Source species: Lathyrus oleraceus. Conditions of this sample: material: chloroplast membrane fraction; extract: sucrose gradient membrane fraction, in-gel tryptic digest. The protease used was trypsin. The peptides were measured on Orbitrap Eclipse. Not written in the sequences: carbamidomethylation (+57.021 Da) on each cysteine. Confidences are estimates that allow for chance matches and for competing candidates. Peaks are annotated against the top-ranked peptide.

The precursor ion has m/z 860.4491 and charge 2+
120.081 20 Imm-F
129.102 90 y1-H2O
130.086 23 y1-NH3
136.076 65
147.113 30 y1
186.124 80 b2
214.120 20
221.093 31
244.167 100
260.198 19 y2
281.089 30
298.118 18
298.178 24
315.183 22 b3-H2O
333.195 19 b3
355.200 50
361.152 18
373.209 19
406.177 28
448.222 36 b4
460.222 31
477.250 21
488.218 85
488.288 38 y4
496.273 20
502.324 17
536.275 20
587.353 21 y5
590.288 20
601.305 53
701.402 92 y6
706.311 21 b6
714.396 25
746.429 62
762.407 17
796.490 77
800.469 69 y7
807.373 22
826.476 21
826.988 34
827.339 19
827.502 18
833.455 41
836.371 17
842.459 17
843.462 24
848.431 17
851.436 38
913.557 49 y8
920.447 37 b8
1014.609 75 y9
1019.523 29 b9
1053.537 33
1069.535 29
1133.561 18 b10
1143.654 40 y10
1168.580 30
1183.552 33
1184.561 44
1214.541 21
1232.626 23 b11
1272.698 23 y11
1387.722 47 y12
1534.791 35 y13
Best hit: GKFDEETLVNVNNIK (confidence 99%)
Elemental formula: C75H122N20O26; Precursor error: -0.2 ppm; Cleavages seen: 12 of 14; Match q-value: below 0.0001; Protein match: Myelin-associated oligodendrocyte basic protein (KIW84_030383, A0A9D5ATV1); Taxon: Pisum sativum; Measured neutral mass: 1718.884 Da; Order not fixed by the main ion series: G1-K2